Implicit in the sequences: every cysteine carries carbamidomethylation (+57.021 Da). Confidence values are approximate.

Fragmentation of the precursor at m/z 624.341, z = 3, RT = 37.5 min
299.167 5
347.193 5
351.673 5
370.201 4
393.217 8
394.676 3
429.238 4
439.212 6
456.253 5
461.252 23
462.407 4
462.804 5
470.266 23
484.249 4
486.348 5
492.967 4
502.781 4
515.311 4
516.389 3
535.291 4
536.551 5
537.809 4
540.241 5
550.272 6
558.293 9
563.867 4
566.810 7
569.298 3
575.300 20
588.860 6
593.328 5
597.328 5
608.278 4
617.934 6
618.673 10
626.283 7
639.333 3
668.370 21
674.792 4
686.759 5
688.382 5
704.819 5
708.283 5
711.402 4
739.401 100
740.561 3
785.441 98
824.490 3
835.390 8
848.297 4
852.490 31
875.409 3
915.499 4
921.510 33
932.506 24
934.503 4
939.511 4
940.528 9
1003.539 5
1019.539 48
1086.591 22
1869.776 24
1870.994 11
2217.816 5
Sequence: RTPELAALSFPLLDEAK 0.99
Modifications: none
Calculated mass: 1870.0200 Da
Observed mass: 1870.001 Da
Order not shown by the fragments: R1-E4, L13-D14, E15-K17
Fragment ions: 347.193 [y3], 575.300 [y5], 688.382 [y6], 785.441 [y7], 393.217 [y7(2+)], 932.506 [y8], 1019.539 [y9], 566.810 [y10(2+)], 484.249 [b4], 597.328 [b5], 299.167 [b5(2+)], 668.370 [b6], 739.401 [b7], 370.201 [b7(2+)], 852.490 [b8], 939.511 [b9], 470.266 [b9(2+)], 1086.591 [b10], 915.499 [y8-NH3], 558.293 [y10-NH3(2+)], 593.328 [y11-H2O(2+)], 921.510 [b9-H2O], 461.252 [b9-H2O(2+)], 535.291 [b10-NH3(2+)], 456.253 [a4], 824.490 [a8], 618.673 [prec-NH3(3+)], 639.333 [internal-PLLDEA]

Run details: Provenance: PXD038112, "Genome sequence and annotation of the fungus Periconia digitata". The sample comes from Periconia digitata. Experimental condition: strain: Y3 (CNCM I-4278); material: mycelium. Digestion: trypsin. Acquisition instrument: timsTOF Pro.